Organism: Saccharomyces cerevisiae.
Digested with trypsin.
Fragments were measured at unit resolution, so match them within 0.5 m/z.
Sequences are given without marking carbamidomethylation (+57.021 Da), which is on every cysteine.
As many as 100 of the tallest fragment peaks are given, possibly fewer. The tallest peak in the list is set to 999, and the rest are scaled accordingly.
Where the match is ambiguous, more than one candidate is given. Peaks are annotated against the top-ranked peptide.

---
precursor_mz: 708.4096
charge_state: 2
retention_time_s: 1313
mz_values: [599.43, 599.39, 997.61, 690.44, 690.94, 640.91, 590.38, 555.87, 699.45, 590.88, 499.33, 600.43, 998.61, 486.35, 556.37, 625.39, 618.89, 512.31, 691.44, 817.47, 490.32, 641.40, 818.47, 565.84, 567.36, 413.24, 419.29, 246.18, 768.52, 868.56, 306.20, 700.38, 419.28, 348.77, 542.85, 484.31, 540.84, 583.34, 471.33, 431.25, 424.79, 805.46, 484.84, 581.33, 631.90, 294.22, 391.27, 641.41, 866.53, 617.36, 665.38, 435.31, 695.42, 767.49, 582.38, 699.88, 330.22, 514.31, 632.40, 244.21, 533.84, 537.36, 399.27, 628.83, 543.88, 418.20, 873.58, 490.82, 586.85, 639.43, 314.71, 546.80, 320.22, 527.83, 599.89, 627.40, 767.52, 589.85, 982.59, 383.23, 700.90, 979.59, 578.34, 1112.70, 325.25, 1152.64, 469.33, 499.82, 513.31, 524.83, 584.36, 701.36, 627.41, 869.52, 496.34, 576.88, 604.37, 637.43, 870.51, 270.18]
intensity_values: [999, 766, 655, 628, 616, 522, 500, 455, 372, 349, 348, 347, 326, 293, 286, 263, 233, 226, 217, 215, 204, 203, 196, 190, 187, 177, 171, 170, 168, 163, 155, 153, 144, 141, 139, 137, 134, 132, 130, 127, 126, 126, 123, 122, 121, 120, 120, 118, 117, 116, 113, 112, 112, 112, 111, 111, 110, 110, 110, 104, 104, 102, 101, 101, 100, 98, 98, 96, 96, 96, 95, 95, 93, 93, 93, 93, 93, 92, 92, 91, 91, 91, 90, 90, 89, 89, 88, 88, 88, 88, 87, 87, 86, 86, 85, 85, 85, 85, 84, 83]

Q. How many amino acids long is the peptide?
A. The peptide has 13 residues.

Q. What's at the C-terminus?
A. V (valine).

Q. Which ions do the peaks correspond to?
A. 306.20 is y3 +STV; 419.29 is y4 +L; 817.47 is y8; 486.35 is b4; 599.43 is b5 +L; 767.49 is b7 +PA; 868.56 is b8 +T; 997.61 is b9 +E; 499.33 is b9++; 555.87 is b10++ +L; 469.33 is b4-NH3; 581.33 is b5-H2O; 979.59 is b9-H2O; 699.45 is p-H2O++; 869.52 is b8 13C; 998.61 is b9 13C

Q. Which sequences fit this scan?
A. KPFLLPATELSTV, very strong

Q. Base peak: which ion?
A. The peak at m/z 599.43 is assigned to b5, which represents the first 5 residues (KPFLL), charge 1+.